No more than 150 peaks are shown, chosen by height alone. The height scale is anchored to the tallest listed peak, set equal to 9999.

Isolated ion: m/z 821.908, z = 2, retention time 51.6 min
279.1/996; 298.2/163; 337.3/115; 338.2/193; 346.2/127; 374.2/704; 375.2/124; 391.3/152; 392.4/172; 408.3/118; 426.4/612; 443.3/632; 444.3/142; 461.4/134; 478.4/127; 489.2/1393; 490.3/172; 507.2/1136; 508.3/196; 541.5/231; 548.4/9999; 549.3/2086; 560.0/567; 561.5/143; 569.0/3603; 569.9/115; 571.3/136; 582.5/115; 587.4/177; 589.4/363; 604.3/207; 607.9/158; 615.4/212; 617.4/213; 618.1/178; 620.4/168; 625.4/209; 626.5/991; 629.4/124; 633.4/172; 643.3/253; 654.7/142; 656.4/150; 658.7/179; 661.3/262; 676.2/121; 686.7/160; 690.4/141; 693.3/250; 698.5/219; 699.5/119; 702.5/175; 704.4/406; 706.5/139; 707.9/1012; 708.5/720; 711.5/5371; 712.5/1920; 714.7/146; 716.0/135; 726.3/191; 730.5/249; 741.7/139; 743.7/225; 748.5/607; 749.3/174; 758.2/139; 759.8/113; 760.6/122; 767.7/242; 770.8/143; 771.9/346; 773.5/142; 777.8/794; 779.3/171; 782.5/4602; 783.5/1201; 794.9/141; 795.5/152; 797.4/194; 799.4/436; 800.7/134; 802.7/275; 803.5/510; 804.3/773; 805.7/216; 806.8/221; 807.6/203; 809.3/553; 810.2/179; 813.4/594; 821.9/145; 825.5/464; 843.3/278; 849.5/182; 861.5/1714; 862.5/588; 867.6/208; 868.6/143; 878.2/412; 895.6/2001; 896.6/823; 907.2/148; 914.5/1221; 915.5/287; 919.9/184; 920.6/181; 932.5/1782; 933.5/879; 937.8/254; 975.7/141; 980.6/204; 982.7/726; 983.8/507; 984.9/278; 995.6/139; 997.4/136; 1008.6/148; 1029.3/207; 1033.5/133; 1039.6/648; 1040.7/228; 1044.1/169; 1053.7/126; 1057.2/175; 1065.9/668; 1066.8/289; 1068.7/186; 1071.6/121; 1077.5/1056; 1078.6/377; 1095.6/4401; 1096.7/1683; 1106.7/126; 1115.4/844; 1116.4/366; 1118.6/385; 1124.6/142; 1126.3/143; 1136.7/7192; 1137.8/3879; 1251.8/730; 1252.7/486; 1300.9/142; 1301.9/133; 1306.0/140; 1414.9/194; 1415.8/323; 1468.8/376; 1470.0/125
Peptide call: EVYDPGSLAYPLYR
Reliability: 99%
PTMs: none; Formula: C77H111N17O23; Share of listed intensity explained: 73%; Backbone bonds with an ion: 10 of 13; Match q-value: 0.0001; Protein: Methyltransferase (Tb11.02.2710, Q385R2); Location: 303-316; Species: Trypanosoma brucei; Neutral mass: 1641.801 Da
What each peak is: b3-H2O = 374.2 | b3-H2O isotope = 375.2 | b4-H2O = 489.2 | b4-H2O isotope = 490.3 | b4 = 507.2 | b4 isotope = 508.3 | y4 = 548.4 | y4 isotope = 549.3 | y10++ = 569.0 | b5 = 604.3 | y11++ = 626.5 | b6-H2O = 643.3 | b6 = 661.3 | y12++ = 707.9 | y5 = 711.5 | y5 isotope = 712.5 | b7-H2O = 730.5 | b7 = 748.5 | b7 isotope = 749.3 | y6 = 782.5 | y6 isotope = 783.5 | b8 = 861.5 | b8 isotope = 862.5 | y7 = 895.6 | y7 isotope = 896.6 | b9-H2O = 914.5 | b9-H2O isotope = 915.5 | b9 = 932.5 | b9 isotope = 933.5 | y8 = 982.7 | y8 isotope = 983.8 | y9 = 1039.6 | y9 isotope = 1040.7 | b10-H2O = 1077.5 | b10-H2O isotope = 1078.6 | b10 = 1095.6 | b10 isotope = 1096.7 | y10-H2O = 1118.6 | y10 = 1136.7 | y10 isotope = 1137.8 | y11 = 1251.8 | y11 isotope = 1252.7 | b13 = 1468.8 | b13 isotope = 1470.0

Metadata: Sample source (organism): Trypanosoma brucei brucei TREU927. Reduction (TCEP), alkylation (iodoacetamide), Lys-C and trypsin digestion, Sep-Pak tC18 cleanup; LC-MS/MS on LTQ Orbitrap Elite, 120,000 resolution MS1, ion trap fragmentation. The proteins had been digested by trypsin. Instrument = LTQ Orbitrap Elite. Expect fragment mass errors of up to 0.5 m/z.